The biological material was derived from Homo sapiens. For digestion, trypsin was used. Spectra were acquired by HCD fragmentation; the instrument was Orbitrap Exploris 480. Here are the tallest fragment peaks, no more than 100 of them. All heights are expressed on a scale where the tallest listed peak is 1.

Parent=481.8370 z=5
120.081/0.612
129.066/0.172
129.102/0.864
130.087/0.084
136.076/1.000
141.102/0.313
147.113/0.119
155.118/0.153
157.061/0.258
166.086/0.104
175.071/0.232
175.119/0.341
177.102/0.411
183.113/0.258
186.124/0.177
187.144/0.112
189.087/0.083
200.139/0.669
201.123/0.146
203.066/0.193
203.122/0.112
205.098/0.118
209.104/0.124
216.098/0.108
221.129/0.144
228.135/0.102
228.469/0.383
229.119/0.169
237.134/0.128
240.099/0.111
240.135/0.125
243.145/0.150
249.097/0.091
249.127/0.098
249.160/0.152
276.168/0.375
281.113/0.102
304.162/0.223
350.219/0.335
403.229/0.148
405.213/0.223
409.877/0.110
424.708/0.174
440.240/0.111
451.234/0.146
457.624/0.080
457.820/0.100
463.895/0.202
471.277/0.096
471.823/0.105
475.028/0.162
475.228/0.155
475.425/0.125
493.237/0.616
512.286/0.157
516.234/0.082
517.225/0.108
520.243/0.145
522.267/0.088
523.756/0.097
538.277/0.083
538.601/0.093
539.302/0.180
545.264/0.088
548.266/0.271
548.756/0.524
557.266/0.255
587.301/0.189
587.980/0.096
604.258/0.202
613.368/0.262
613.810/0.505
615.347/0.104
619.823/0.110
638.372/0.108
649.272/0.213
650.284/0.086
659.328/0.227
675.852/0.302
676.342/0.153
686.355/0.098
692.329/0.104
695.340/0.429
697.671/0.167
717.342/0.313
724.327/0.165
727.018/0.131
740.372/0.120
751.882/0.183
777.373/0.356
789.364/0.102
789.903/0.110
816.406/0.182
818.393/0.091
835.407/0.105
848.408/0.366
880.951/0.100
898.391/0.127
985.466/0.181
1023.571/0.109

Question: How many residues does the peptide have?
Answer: 20 residues long.

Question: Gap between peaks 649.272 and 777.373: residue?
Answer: Here the gap is 128.101, a match for lysine (K) with its residue mass of 128.095.

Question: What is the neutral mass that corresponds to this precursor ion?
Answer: (m/z − 1.00728) × 5 = 2404.149 Da.

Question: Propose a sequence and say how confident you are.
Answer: NLSDSEKELYIQHAKEDETR
Match probability: 0.99

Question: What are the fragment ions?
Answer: 136.076: Y immonium; 175.119: y1; 200.139: a2; 228.135: b2; 276.168: y2; 405.213: y3; 424.708: y7++; 463.895: y11+++; 493.237: y8++; 517.225: b5; 520.243: y4; 548.266: y9-H2O++; 548.756: y9-NH3++; 557.266: y9++; 587.301: y14+++; 613.810: y10++; 649.272: y5; 659.328: y16+++; 695.340: y11++; 697.671: y17+++; 751.882: y12++; 777.373: y6; 816.406: y13++; 848.408: y7; 985.466: y8

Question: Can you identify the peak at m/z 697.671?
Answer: m/z 697.671 is y17+++: the last 17 residues (DSEKELYIQHAKEDETR), charge 3+.

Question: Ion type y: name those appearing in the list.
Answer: y1, y2, y3, y4, y5, y6, y7, y8, y9, y10, y11, y12, y13, y14, y16 and y17.